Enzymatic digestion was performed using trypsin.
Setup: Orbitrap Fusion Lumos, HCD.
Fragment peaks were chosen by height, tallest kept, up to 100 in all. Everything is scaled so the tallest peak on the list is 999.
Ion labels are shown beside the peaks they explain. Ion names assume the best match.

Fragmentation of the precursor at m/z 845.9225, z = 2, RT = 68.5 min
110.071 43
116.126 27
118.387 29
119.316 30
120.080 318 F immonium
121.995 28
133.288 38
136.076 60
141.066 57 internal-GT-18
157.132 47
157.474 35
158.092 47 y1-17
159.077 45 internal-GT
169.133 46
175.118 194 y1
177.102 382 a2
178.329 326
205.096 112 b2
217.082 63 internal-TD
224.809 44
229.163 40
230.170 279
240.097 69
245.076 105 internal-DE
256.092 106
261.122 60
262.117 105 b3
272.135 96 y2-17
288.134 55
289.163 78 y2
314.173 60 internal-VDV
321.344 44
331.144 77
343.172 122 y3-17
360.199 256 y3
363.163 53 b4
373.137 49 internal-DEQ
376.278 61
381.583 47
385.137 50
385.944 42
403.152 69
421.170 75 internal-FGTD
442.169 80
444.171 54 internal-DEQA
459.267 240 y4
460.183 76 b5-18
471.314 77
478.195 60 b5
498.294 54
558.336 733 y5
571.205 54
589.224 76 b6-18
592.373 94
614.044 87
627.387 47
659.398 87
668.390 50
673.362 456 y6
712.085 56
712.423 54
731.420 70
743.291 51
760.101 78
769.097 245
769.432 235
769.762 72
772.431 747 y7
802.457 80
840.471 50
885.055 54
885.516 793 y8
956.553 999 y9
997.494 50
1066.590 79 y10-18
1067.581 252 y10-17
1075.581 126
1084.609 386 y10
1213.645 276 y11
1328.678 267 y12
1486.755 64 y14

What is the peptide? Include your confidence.
GFGTDEQAIVDVVANR
Posterior probability: 0.99
Lower-ranked matches: none in contention

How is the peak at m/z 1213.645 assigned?
The peak at m/z 1213.645 is assigned to y11, which represents the last 11 residues (EQAIVDVVANR), charge 1+.